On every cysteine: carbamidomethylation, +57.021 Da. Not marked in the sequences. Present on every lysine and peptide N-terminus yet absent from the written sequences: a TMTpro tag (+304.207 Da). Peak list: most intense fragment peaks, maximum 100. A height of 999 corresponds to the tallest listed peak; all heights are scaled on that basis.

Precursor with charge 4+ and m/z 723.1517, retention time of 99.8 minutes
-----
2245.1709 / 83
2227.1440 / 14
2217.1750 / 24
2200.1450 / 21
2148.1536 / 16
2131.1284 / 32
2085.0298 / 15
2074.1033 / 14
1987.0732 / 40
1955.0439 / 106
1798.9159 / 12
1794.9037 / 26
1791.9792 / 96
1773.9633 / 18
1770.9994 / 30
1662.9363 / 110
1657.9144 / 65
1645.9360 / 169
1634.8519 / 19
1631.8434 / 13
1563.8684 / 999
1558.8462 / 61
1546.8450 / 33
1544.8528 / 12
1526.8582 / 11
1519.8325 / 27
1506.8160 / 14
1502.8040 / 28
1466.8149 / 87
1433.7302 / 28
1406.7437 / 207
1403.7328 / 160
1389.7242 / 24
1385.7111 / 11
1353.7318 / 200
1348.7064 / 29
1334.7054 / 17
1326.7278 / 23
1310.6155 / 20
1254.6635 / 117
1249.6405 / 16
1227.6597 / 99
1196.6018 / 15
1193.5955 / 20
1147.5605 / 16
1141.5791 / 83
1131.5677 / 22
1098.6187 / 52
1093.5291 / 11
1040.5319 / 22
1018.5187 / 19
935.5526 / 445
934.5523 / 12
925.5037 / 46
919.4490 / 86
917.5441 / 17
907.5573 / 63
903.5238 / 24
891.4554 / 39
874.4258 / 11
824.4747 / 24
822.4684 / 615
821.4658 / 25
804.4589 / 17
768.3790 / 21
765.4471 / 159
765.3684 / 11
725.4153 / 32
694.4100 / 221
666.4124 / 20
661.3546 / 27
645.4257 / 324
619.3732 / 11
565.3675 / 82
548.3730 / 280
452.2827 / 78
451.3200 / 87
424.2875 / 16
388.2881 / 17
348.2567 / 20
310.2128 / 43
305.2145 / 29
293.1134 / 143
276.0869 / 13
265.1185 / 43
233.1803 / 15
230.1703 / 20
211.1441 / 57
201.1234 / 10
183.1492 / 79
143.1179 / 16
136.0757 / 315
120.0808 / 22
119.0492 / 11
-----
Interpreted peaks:
  451.3200 y1+
  548.3730 y2+
  645.4257 y3+
  903.5238 y6+
  1040.5319 y7+
  1141.5791 y8+
  1254.6635 y9+
  1353.7318 y10+
  1466.8149 y11+
  1563.8684 y12+
  1662.9363 y13+
  1791.9792 y14+
  1955.0439 y15+
  452.2827 b1+
  565.3675 b2+
  694.4100 b3+
  765.4471 b4+
  822.4684 b5+
  935.5526 b6+
  1098.6187 b7+
  1227.6597 b8+
  1326.7278 b9+
  1987.0732 b15+
  2074.1033 b16+
  2131.1284 b17+
  2245.1709 b18+
  1546.8450 y12-NH3+
  1773.9633 y14-H2O+
  804.4589 b5-H2O+
  917.5441 b6-H2O+
  2227.1440 b18-H2O+
  424.2875 a1+
  666.4124 a3+
  907.5573 a6+
  2217.1750 a18+
  183.1492 internal PI-CO
  211.1441 internal PI
  265.1185 internal YE-CO
  293.1134 internal YE
  310.2128 internal VPI
  661.3546 internal PIVITD[Cation:Na]
  120.0808 imm(F)
  136.0757 imm(Y)
  305.2145 intact tag
Best candidate: FLEAGIYEVPIVITDSGNPPK + a sodium ion in place of a proton (+21.982 Da) (site open)
ID confidence: probable, 90%
Alternative assignments: -
Protein's organism: Rattus norvegicus; Neutral mass: 2888.578 Da

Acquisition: Origin (species): Rattus norvegicus. Sample conditions: material: hippocampus; time: aged (70 weeks old at start); tmt mix: ethanol gavage and water gavage rats; fraction: 6. Cleaved with trypsin. Run on Q Exactive HF.